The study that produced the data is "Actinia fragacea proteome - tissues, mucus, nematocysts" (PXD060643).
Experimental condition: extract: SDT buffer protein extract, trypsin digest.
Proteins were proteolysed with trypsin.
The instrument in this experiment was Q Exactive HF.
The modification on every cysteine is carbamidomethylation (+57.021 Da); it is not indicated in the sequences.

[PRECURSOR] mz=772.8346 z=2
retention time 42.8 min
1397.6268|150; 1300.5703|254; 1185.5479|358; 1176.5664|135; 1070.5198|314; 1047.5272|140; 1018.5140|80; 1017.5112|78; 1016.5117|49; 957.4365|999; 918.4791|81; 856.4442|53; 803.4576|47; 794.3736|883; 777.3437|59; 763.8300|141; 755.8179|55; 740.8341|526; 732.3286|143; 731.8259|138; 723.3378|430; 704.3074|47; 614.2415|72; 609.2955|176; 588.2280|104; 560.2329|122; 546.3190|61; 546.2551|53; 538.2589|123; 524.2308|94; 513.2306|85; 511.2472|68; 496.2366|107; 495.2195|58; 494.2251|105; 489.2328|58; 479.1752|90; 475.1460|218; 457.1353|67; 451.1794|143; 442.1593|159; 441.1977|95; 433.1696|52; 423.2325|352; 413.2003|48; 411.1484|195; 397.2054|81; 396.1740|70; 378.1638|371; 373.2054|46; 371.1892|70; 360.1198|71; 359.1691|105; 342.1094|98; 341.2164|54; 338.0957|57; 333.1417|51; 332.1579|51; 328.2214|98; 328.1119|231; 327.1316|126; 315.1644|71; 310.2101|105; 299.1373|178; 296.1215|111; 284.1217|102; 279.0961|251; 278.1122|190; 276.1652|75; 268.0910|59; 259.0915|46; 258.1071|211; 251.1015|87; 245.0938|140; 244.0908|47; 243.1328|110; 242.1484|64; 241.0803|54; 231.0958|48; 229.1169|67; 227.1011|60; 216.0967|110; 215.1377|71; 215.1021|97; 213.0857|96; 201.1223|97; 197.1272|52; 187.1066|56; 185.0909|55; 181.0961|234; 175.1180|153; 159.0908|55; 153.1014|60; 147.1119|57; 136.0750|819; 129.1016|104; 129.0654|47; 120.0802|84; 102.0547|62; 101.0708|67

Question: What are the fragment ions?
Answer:
ion	m/z
y1 +R	175.1180
y2 +T	276.1652
y3 +F	423.2325
y4 +D	538.2589
y5 +A	609.2955
y6 +N	723.3378
y7 +A	794.3736
y8 +Y	957.4365
y9 +L	1070.5198
y10 +D	1185.5479
y11 +D	1300.5703
y12 +P	1397.6268
b2 +M[+15.9949]P	245.0938
b3 +D	360.1198
b4 +D	475.1460
b5 +L	588.2280
y7-NH3	777.3437
b2-CH4SO	181.0961
b3-CH4SO	296.1215
b3-H2O	342.1094
b4-CH4SO	411.1484
b4-H2O	457.1353
b5-CH4SO	524.2308
a5	560.2329
p-CH4SO(2+)	740.8341
p-H2O(2+)	763.8300
internal PD-CO	185.0909
internal DL-CO	201.1223
internal PD	213.0857
internal DL	229.1169
internal PDD	328.1119
internal PDDL	441.1977
immonium F	120.0802
immonium Y	136.0750

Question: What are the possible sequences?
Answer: M[+15.9949]PDDLYANADFTR
Match probability: 98%

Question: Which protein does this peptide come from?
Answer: beta-N-acetylhexosaminidase (LOC116300351, A0A6P8IF06, Actinia tenebrosa), residues 679 to 691.